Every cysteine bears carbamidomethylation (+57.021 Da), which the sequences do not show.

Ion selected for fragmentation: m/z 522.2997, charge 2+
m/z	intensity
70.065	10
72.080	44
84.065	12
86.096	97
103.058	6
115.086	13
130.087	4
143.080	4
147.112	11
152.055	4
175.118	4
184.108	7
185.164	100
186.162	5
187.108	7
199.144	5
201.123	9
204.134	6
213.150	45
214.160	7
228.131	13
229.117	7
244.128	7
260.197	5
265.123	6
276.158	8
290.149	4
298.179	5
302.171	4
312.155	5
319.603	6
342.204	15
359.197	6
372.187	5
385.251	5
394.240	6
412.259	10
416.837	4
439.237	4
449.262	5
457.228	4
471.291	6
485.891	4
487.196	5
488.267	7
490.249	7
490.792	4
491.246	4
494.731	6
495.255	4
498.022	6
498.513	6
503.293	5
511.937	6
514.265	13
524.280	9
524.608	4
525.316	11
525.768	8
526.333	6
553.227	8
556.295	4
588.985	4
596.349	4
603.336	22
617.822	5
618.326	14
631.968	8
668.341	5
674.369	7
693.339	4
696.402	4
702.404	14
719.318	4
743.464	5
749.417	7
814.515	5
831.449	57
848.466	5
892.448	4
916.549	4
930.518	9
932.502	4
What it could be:
1. LVEVIDVEK (99%)
Share of listed intensity explained: 48%; Bonds covered: 7 of 8; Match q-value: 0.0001; Order taken from the database: D6-V7
Interpreted peaks: y1 = 147.112; y2 = 276.158; y4 = 490.249; y5 = 603.336; y5++ = 302.171; y6 = 702.404; y7 = 831.449; y8 = 930.518; b3 = 342.204; y1-NH3 = 130.087; a2 = 185.164; internal-VE-CO = 201.123; internal-VE = 229.117; internal-EVID = 457.228; imm(V) = 72.080; imm(L/I) = 86.096

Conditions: The biological source of the sample is Pseudomonas taiwanensis. Protease: trypsin. Acquisition instrument: 6550 iFunnel Q-TOF LC/MS.